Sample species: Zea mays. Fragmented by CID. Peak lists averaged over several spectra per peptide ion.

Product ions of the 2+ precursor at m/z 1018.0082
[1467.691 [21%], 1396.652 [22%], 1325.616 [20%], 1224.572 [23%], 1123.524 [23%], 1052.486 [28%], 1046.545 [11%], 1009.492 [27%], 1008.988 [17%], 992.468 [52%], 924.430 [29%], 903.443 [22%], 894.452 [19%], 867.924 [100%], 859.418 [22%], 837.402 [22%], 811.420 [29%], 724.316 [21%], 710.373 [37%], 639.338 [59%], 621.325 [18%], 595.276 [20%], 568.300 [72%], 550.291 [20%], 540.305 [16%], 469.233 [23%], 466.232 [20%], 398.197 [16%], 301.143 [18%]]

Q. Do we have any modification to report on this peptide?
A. No modifications to list.

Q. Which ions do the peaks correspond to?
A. y4 (466.232), y5 +E (595.276), y6 +E (724.316), y7 +L (837.402), y8 +S (924.430), y9 +Q (1052.486), y10 +A (1123.524), y11 +T (1224.572), y12 +T (1325.616), y13 +A (1396.652), y14 +A (1467.691), y17(2+) +PAV (867.924), y18(2+) +A (903.443), b4 (301.143), b5 +P (398.197), b6 +A (469.233), b7 +V (568.300), b8 +A (639.338), b9 +A (710.373), b10 +T (811.420), y17-NH3(2+) (859.418), b7-H2O (550.291), b8-H2O (621.325), b11-H2O (894.452), a7 (540.305), prec-H2O(2+) (1008.988), prec-H2O(2+)+i (1009.492)

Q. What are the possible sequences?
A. ASAAPAVAATTAQSLEESFGR (99%)

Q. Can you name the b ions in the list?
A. b4, b5, b6, b7, b8, b9 and b10.